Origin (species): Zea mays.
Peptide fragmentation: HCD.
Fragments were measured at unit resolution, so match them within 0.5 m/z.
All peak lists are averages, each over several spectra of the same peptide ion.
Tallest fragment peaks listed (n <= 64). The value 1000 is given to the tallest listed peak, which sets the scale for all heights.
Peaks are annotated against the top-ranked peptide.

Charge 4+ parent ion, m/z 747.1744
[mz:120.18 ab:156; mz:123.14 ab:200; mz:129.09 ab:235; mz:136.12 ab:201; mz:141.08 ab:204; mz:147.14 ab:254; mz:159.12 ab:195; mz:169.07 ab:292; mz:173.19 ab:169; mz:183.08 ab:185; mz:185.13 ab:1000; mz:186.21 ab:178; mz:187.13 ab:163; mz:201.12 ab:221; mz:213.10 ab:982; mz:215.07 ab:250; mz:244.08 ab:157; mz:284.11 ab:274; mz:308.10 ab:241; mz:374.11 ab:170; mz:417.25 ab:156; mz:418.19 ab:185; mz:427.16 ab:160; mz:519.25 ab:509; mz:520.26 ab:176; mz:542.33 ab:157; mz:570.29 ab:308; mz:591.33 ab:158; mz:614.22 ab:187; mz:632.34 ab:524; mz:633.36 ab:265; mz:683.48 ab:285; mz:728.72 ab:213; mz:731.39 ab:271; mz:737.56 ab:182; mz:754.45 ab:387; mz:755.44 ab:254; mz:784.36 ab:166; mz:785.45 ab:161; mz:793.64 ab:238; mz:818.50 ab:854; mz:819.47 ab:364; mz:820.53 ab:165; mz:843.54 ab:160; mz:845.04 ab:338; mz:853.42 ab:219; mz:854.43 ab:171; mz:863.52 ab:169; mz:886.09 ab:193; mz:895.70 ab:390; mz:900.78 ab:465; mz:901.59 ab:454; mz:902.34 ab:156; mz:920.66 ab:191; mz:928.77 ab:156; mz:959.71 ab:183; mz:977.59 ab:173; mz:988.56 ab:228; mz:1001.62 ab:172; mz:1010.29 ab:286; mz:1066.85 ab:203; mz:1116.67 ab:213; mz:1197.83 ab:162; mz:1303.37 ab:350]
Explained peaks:
147.14  y1+ +K
159.12  y3++ +AV
418.19  y4+ +T
519.25  y5+ +T
632.34  y6+ +L
731.39  y7+ +V
818.50  y8+ +S
988.56  y10+ +GI
845.04  y16++
1303.37  y24++
213.10  b2+ +LV
284.11  b3+ +A
591.33  b6+ +PPL
754.45  b7+ +Y
853.42  b8+ +V
129.09  y1-H2O+
1001.62  y19-H2O++
185.13  a2+
1116.67  y11+ or y21++
136.12  imm(Y)
520.26  y5+ M+1
633.36  y6+ M+1
819.47  y8+ M+1
Interpretation: LVAPPLYVLTTQ[Deamidated]TLDKDQGISVLTTAVK
Conf.: 75%
Other candidates: LVAPPLYVLTTQTLDKDQ[Deamidated]GISVLTTAVK, probability 25%
These differ only in where the modification sits.